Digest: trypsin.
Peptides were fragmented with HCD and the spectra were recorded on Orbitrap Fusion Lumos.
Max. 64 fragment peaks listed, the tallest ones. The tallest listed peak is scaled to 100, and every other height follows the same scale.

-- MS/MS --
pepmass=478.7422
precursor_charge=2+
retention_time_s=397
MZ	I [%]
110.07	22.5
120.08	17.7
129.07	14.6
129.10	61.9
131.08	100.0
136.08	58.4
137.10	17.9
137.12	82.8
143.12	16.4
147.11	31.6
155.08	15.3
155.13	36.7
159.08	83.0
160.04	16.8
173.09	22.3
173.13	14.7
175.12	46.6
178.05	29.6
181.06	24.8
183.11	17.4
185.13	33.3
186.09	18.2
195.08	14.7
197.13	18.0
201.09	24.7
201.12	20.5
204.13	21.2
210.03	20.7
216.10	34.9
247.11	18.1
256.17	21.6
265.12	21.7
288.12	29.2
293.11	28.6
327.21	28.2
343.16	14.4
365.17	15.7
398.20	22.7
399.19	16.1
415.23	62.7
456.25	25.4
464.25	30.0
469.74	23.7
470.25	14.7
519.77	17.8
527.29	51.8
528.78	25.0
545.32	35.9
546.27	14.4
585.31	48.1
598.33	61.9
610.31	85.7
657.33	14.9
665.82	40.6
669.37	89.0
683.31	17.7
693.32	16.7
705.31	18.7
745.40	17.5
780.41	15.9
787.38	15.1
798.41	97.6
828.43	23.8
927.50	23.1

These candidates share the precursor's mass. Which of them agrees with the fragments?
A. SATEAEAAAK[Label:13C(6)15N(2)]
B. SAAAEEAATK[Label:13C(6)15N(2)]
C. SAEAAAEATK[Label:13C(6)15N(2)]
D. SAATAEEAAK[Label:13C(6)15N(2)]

C, peptide SAEAAAEATK[Label:13C(6)15N(2)]. For the b and y ions, the match counts are 3 for A, 6 for B, 10 for C and 3 for D.

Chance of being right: 99%
Explained peaks: 131.08 a2 | 137.12 y1-18 | 155.13 y1 | 159.08 b2 | 256.17 y2 | 288.12 b3 | 327.21 y3 | 343.16 internal-AEAA | 456.25 y4 | 469.74 precursor-18(2+) | 527.29 y5 | 598.33 y6 | 669.37 y7 | 780.41 y8-18 | 798.41 y8